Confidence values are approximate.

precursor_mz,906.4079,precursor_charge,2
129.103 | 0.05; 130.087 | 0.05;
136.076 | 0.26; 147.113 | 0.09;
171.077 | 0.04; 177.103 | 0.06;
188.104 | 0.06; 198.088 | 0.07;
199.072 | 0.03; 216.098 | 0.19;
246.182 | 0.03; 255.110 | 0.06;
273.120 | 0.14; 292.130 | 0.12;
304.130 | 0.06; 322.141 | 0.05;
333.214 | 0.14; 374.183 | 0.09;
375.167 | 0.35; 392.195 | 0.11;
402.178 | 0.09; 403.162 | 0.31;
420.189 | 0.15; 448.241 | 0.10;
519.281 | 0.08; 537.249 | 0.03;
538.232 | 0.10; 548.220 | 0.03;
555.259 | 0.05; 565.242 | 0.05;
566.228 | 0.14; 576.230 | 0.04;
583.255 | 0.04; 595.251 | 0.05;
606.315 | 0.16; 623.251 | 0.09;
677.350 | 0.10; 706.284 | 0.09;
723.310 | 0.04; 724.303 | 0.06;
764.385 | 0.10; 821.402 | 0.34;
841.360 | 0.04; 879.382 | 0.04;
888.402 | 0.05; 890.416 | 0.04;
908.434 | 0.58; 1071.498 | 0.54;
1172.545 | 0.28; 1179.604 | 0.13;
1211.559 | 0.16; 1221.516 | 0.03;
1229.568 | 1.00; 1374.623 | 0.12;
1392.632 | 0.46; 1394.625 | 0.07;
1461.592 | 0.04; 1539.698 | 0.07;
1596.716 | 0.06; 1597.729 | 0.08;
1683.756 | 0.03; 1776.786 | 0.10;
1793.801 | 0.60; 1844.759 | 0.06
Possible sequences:
- QSGFYGTYSGSASADSVK [high, 99%]
Chemical formula: C78H114N20O30; Precursor error: +0.2 ppm; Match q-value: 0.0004; Taxon: Enterobacter cloacae; Residues whose order the peaks leave open: none
Peak labels: 129.10 is y1-H2O, 130.09 is y1-NH3, 136.08 is imm(Y), 147.11 is y1, 188.10 is a2, 198.09 is b2-H2O, 199.07 is b2-NH3, 216.10 is b2, 246.18 is y2, 255.11 is b3-H2O, 273.12 is b3, 292.13 is int SGF, 304.13 is int YGT-H2O, 322.14 is int YGT, 333.21 is y3, 392.20 is a4, 402.18 is b4-H2O, 403.16 is b4-NH3, 420.19 is b4, 448.24 is y4, 519.28 is y5, 555.26 is a5, 565.24 is b5-H2O, 566.23 is b5-NH3, 583.26 is b5, 606.32 is y6, 623.25 is b6-NH3, 677.35 is y7, 723.31 is b7-H2O, 724.30 is b7-NH3, 764.39 is y8, 821.40 is y9, 890.42 is y10-H2O, 908.43 is y10, 1071.50 is y11, 1172.55 is y12, 1211.56 is y13-H2O, 1229.57 is y13, 1374.62 is y14-H2O, 1392.63 is y14, 1461.59 is b15-H2O, 1539.70 is y15, 1596.72 is y16, 1597.73 is y16 iso1, 1683.76 is y17

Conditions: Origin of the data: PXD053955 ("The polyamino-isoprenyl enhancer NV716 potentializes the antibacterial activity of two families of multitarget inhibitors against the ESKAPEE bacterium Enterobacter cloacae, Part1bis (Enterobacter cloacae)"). Species of origin: Enterobacter cloacae. Sample details: strain: ATCC 23355; material: cell lysate; extract: streptavidin enrichment of click-labelled proteins. The digestion used trypsin. Mass spectrometer: Q Exactive Plus. Multiply charged fragments may be listed at their singly charged m/z, since the data were charge-deconvoluted.